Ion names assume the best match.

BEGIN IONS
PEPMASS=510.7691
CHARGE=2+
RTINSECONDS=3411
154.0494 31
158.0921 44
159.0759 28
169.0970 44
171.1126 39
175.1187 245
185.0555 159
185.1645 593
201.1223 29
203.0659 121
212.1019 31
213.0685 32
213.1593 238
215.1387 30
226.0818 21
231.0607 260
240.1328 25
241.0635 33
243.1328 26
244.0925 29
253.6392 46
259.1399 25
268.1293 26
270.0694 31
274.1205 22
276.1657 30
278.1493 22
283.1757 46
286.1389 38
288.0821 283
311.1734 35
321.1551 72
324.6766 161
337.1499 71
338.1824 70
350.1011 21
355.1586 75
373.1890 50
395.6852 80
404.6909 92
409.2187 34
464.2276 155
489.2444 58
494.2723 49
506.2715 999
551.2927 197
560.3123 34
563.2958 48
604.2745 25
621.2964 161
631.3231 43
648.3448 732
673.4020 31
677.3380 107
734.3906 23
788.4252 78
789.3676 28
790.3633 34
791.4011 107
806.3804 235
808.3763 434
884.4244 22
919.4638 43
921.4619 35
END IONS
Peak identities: 175.1187 y1; 338.1824 y2; 494.2723 y4; 551.2927 y5; 648.3448 y6; 324.6766 y6++; 808.3763 y7; 404.6909 y7++; 921.4619 y8; 213.1593 b2; 373.1890 b3; 158.0921 y1-NH3; 321.1551 y2-NH3; 631.3231 y6-NH3; 185.1645 a2; 212.1019 int(PGG); 274.1205 int(IC(cam)); 311.1734 int(PGGV)
Top candidate: VIC(cam)PGGVYR
Confidence in the match: very high
Cleavages seen: 7 of 8
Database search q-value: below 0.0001
Protein: Phenylalanine--tRNA ligase alpha subunit (pheS, Q5LMG9)
Residues: 191-199
Protein's organism: Ruegeria pomeroyi
Precursor neutral mass: 1019.524 Da
Order taken from the database: G6-V7
Looks chimeric with: VLENVGMTR/2 at m/z 509.77, with 276.1657 y2; 464.2276 y4; 563.2958 y5; 677.3380 y6; 806.3804 y7; 919.4638 y8

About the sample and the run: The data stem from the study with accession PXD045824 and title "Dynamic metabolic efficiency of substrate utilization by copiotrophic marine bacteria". The study's record names Alteromonas macleodii and Ruegeria pomeroyi DSS-3. Conditions of this sample: strain: DSS-3; material: cells; medium: acetate. The proteins were cleaved with trypsin. Instrument of acquisition: Orbitrap Fusion.